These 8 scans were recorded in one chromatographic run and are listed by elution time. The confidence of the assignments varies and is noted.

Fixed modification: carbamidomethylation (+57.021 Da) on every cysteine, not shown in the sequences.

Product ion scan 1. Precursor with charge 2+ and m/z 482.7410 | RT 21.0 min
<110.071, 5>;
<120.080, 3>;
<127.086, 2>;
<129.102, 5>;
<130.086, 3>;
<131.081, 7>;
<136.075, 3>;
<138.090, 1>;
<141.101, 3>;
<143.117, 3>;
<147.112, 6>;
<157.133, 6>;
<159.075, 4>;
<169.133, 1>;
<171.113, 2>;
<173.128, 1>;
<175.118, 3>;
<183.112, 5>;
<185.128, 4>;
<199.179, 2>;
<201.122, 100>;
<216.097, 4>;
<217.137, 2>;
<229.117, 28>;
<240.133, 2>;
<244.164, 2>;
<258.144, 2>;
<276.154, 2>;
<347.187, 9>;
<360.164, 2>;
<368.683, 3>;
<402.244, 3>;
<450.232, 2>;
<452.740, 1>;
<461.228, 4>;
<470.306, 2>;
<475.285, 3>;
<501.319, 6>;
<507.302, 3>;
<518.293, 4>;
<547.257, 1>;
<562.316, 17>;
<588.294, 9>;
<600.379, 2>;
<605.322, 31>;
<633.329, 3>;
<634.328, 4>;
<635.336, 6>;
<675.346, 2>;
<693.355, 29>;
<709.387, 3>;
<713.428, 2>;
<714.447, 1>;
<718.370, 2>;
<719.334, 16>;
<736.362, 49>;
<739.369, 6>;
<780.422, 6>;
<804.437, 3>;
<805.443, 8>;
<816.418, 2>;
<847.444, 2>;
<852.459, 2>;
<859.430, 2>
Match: DLMSK(carb)AEK, probability 0.90
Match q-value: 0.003; Protein's organism: Homo sapiens; Order taken from the database: D1-L2
Peak labels: y1-H2O at 129.102 | y1-NH3 at 130.086 | y1 at 147.112 | a2 at 201.122 | b2 at 229.117 | y2-H2O at 258.144 | y2 at 276.154 | y3 at 347.187 | y6 2+ at 368.683 | y4 at 518.293 | y5-NH3 at 588.294 | y5 at 605.322 | y6-NH3 at 719.334 | y6 at 736.362

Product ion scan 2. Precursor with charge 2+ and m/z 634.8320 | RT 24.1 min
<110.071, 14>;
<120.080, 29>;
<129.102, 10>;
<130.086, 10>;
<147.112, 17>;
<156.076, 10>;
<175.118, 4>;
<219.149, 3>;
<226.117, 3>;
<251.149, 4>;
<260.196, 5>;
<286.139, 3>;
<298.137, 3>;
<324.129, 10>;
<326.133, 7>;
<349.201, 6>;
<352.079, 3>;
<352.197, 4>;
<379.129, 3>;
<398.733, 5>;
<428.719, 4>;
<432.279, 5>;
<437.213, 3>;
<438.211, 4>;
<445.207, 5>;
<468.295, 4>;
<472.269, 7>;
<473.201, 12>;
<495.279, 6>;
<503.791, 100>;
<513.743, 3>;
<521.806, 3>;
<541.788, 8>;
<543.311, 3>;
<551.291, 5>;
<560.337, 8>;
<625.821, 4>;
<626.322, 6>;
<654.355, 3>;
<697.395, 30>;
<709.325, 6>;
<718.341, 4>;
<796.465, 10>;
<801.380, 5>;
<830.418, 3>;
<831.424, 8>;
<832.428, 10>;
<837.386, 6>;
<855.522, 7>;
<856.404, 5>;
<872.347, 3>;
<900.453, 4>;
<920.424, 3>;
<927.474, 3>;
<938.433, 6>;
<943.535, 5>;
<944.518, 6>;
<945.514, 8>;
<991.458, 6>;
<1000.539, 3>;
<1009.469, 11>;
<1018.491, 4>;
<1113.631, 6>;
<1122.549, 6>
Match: (pyro)-EDVFVHQTAIK, probability 0.75; else another sequence or form, probability 0.25
Peak labels: immonium H at 110.071 | immonium F at 120.080 | y1-H2O at 129.102 | y1-NH3 at 130.086 | y1 at 147.112 | y2 at 260.196 | a3 at 298.137 | b3 at 326.133 | y6 2+ at 349.201 | y7 2+ at 398.733 | y4 at 432.279 | internal-HQTA at 438.211 | a4 at 445.207 | y8 2+ at 472.269 | b4 at 473.201 | y9 2+ at 521.806 | y5-NH3 at 543.311 | y5 at 560.337 | p-H2O 2+ at 625.821 | p-NH3 2+ at 626.322 | y6 at 697.395 | b6 at 709.325 | y7 at 796.465 | b7 at 837.386 | b8-H2O at 920.424 | b8 at 938.433 | y8 at 943.535 | b9-H2O at 991.458 | b9 at 1009.469 | b10 at 1122.549

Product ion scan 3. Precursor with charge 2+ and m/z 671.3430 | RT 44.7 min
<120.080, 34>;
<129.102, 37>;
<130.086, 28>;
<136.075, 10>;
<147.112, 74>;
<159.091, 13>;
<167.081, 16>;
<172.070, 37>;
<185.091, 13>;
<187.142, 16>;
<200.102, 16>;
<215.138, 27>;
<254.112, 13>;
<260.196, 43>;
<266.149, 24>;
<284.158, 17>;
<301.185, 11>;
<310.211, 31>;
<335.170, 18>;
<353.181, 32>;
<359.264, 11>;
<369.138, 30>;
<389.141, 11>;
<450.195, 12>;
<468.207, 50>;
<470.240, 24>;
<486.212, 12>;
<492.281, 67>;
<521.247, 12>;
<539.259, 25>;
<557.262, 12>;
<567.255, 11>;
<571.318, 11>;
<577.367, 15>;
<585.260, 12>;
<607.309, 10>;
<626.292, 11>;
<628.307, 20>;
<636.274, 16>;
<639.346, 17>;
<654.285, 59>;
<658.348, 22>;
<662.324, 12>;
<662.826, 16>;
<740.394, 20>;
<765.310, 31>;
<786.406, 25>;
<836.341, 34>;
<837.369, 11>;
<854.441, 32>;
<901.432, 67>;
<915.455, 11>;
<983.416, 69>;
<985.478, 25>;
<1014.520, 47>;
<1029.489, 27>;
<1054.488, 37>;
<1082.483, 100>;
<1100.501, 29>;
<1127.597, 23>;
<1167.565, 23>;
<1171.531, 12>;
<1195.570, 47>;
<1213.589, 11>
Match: AGALNSNDAFVLK plus a sodium ion in place of a proton (+21.982 Da), site not determined, probability 0.90
Peak labels: immonium F at 120.080 | y1-H2O at 129.102 | y1-NH3 at 130.086 | y1 at 147.112 | b3 at 200.102 | y2 at 260.196 | y3 at 359.264 | y5 at 577.367 | y11 2+ at 607.309 | b7 at 628.307 | p-NH3 2+ at 662.826 | b8 at 765.310 | b9 at 836.341 | y8 at 915.455 | b10 at 983.416 | y9 at 1029.489 | a11 at 1054.488 | b11 at 1082.483 | a12 at 1167.565 | b12 at 1195.570

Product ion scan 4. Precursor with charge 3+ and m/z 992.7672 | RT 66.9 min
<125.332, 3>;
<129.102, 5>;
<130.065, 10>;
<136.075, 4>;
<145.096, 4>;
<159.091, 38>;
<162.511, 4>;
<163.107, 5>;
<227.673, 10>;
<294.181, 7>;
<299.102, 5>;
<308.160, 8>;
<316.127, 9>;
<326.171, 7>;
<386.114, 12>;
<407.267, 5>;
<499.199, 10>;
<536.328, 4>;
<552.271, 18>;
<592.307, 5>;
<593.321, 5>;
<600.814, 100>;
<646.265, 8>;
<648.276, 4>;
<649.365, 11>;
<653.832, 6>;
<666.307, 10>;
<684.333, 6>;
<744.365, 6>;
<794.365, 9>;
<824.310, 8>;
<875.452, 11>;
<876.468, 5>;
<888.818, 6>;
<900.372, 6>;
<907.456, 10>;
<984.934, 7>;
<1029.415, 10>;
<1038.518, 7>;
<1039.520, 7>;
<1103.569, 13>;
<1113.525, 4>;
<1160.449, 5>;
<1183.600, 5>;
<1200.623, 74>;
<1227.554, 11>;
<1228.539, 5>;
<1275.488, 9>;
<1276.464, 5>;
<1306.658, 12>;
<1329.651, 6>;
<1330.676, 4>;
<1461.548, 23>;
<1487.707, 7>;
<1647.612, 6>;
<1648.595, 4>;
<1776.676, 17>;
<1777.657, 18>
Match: unidentified

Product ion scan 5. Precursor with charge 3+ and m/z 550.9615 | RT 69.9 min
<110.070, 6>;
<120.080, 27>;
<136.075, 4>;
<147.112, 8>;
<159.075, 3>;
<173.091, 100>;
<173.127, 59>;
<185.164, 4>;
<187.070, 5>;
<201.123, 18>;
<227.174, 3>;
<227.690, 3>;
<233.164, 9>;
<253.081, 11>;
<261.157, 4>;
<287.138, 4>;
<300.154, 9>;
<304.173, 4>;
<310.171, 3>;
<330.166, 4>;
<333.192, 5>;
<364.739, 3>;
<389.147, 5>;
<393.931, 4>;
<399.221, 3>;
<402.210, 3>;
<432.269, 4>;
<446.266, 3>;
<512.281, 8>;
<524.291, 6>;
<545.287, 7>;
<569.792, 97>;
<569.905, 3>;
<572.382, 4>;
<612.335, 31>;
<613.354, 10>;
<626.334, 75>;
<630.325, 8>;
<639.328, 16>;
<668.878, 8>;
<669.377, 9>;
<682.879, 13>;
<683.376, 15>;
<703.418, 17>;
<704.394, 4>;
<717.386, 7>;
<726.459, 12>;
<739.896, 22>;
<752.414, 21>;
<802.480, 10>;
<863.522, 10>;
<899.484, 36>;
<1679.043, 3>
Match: FRVPLLHCDLINPG, probability 0.99
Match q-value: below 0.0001; Protein's organism: Homo sapiens; Order taken from the database: V3-L6, P13-G14
Peak labels: immonium H at 110.070 | immonium F at 120.080 | y2 at 173.091 | internal-LL at 227.174 | y3 at 287.138 | b2 at 304.173 | internal-CDL at 389.147 | b7 2+ at 432.269 | b8 2+ at 512.281 | p-NH3 3+ at 545.287 | b9 2+ at 569.792 | b10 2+ at 626.334 | b11 2+ at 682.879 | b11 2+ iso1 at 683.376 | b6 at 726.459 | b12 2+ at 739.896 | y13 2+ at 752.414 | b7 at 863.522

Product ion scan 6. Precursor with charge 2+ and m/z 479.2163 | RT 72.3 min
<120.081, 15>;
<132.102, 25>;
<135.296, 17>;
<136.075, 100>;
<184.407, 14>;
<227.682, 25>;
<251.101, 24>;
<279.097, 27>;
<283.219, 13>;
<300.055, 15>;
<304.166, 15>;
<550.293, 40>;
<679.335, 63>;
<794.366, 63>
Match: YDEFVER, probability 0.98
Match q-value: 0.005; Protein's organism: Homo sapiens; Order taken from the database: F4-V5, E6-R7
Peak labels: immonium F at 120.081 | immonium Y at 136.075 | a2 at 251.101 | b2 at 279.097 | y2 at 304.166 | y4 at 550.293 | y5 at 679.335 | y6 at 794.366

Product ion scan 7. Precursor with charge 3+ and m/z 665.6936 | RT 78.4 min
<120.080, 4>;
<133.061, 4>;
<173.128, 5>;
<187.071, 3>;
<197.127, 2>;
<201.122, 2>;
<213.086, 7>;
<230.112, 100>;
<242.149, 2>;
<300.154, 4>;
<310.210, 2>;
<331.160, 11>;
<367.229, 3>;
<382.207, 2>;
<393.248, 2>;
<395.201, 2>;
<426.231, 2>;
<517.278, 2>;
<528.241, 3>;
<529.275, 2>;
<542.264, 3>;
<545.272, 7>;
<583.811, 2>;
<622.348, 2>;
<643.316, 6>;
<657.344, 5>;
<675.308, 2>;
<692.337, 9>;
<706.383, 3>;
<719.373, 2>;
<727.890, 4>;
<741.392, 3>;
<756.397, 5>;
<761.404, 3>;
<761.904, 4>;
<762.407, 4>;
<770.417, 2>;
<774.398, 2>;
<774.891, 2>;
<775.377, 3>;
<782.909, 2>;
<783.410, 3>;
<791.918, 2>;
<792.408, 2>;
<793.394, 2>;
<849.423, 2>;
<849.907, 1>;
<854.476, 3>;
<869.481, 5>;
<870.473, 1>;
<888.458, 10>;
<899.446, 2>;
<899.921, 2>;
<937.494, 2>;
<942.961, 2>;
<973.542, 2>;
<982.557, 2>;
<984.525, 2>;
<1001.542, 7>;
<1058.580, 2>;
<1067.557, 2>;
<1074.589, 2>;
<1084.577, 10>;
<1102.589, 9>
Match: EGLIQWDK(carb)LLLTHTER, probability 0.35; else another sequence or form, probability 0.65
Peak labels: b2 at 187.071 | b3 at 300.154 | y4 at 542.264 | y5 at 643.316 | y11-NH3 2+ at 719.373 | y11 2+ at 727.890 | y6 at 756.397 | y12-H2O 2+ at 782.909 | y12-NH3 2+ at 783.410 | y12 2+ at 791.918 | y7 at 869.481 | y8 at 982.557

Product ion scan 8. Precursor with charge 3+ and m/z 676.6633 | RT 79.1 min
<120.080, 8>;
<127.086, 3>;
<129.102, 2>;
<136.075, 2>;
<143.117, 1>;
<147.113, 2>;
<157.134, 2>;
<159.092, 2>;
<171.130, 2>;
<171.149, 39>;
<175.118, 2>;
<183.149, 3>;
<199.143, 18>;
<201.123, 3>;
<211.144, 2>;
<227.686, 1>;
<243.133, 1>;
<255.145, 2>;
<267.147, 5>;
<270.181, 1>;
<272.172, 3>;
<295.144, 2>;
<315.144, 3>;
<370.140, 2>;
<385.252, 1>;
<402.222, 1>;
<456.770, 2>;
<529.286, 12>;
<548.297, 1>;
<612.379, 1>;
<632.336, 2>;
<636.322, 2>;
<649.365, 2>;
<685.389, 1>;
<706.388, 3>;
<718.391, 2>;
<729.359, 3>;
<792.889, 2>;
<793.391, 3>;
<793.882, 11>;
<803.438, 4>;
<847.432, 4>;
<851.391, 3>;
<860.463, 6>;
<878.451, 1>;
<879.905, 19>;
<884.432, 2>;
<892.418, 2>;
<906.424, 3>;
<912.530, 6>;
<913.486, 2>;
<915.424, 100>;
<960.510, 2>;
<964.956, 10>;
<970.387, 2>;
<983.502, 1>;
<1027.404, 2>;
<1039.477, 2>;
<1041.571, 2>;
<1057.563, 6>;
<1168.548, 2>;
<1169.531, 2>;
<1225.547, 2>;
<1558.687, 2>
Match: no confident match

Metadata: This one is from Homo sapiens. Proteomic analysis of colon biopsy tissue from ulcerative colitis patients, comparing responders and non-responders to infliximab, and severe versus mild disease without infliximab history. The aim is to identify candidate drug targets and predictors of non-response to infliximab. The sample: material: colon biopsy tissue; clinical group: severe ulcerative colitis; treatment: none (no infliximab history). Proteolysis: trypsin. Peptides were fragmented with HCD and the spectra were recorded on Orbitrap Exploris 480.